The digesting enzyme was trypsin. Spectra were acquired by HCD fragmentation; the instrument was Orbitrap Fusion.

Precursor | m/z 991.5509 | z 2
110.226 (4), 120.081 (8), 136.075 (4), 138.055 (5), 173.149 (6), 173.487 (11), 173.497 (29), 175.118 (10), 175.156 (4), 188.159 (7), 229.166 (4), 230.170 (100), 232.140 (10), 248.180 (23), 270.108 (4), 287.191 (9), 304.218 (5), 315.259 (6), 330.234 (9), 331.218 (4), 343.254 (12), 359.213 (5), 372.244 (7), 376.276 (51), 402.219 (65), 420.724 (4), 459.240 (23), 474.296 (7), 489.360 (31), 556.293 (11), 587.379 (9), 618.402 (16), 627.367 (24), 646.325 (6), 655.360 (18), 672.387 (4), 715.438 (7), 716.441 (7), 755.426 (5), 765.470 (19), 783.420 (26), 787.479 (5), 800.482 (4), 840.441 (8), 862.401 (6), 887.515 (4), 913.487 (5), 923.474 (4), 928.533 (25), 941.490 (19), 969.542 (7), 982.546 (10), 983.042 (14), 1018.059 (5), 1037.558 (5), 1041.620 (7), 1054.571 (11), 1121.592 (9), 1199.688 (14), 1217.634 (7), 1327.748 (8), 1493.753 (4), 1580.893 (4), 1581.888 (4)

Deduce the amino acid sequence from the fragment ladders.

Neutral precursor mass: 1981.087 Da, from m/z 991.5509 at charge 2+.

Starting from water plus a proton (19.018), the y series reads from the C-terminus:
y1 376.276: +357.258 = K(+229.16)
y2 489.360: +113.084 = L/I
y3 618.402: +129.042 = E
y4 765.470: +147.068 = F
y5 928.533: +163.063 = Y
y6 1041.620: +113.087 = L/I
y8 1199.688: +158.068 = a gap, perhaps A + S, or G + T
y9 1327.748: +128.060 = Q
y? 1580.893: +253.145 = a gap, perhaps P + R
From the last y ion to the whole peptide (MH+): 401.20 = a gap, perhaps D + G, after taking off the terminal +229.16

b-ion ladder, read starting at the N-terminus, from a single proton (1.007):
b1 287.191: +286.184 = G with the terminal +229.16
b2 402.219: +115.028 = D
b3 459.240: +57.021 = G
b4 556.293: +97.053 = P
b5 655.360: +99.067 = V
b6 783.420: +128.060 = Q
b7 840.441: +57.021 = G
b8 941.490: +101.049 = T
b9 1054.571: +113.081 = L/I
b10 1217.634: +163.063 = Y
b12 1493.753: +276.119 = a gap, perhaps E + F
Last b -> MH+ - H2O (whole peptide): 470.33 = a gap, perhaps K(+229.16) + L/I

Peptide: [+229.1629]-GDGPVQGTIYFELK[+229.1629] | calculated mass: 1981.093 Da. Caveat: nothing in these steps tells L from I.

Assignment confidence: 0.99
Assignments:
immonium F: 120.08
immonium Y: 136.08
cleaved tag: 230.17
internal DGP: 270.11
b1: 287.19
y1: 376.28
b2: 402.22
b3: 459.24
y2: 489.36
b4: 556.29
y3: 618.40
a5: 627.37
b5: 655.36
a6: 755.43
y4: 765.47
b6: 783.42
b7: 840.44
b8-H2O: 923.47
y5: 928.53
b8: 941.49
precursor-H2O++: 982.55
precursor-NH3++: 983.04
y6: 1041.62
b9: 1054.57
y8: 1199.69
b10: 1217.63
y9: 1327.75
b12: 1493.75
y12: 1580.89
y12 iso1: 1581.89